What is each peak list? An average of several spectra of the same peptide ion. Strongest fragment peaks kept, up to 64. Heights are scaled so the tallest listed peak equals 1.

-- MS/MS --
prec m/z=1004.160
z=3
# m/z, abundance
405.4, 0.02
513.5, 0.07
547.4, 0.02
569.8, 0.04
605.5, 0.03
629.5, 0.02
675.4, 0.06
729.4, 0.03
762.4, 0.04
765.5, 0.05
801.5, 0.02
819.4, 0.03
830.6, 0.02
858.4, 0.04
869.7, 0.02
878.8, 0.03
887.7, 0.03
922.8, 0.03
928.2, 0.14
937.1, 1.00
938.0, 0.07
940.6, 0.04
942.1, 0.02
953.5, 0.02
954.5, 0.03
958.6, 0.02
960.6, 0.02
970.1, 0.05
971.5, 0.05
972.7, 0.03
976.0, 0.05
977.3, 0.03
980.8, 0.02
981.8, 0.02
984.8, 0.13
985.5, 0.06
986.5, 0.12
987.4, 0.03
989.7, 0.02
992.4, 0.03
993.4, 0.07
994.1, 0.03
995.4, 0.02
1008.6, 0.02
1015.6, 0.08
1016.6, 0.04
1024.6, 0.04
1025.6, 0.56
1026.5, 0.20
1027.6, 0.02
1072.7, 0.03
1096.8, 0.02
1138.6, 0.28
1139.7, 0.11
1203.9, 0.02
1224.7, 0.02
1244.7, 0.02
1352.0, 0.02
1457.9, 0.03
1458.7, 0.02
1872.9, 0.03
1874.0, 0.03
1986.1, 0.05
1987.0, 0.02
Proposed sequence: [iTRAQ4plex]-ATTEQSGPVGGDNVDSNVLPYC[Carbamidomethyl]SINK[iTRAQ4plex]
Confidence: very high, 99%
Elemental formula: C121[13C]6H204N34[15N]2O46S; Calculated mass: 3009.4593 Da; Explained intensity: 75%; Cleavages seen: 14 of 25; Protein: PGR5-like protein 1A, chloroplastic (PGRL1A, Q8H112); Protein's organism: Arabidopsis thaliana
Marked peaks: 405.4 is y2, 513.5 is y7^2, 547.4 is b4, 569.8 is y8^2, 605.5 is y4, 675.4 is b5, 729.4 is b14^2, 762.4 is b6, 765.5 is y5, 819.4 is b7, 887.7 is b17^2, 928.2 is b18-H2O^2, 937.1 is b18^2, 970.1 is y16^2, 984.8 is b19-H2O^2, 1015.6 is b9, 1016.6 is b9 13C, 1025.6 is y7, 1026.5 is y7 13C, 1072.7 is b10, 1096.8 is y19^2, 1138.6 is y8, 1139.7 is y8 13C, 1244.7 is b12, 1457.9 is b14, 1458.7 is b14 13C, 1872.9 is b18, 1874.0 is b18 13C, 1986.1 is b19, 1987.0 is b19 13C

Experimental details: Material from Arabidopsis thaliana was analysed. Acquired with CID fragmentation. Fragment m/z values are accurate only to about 0.5.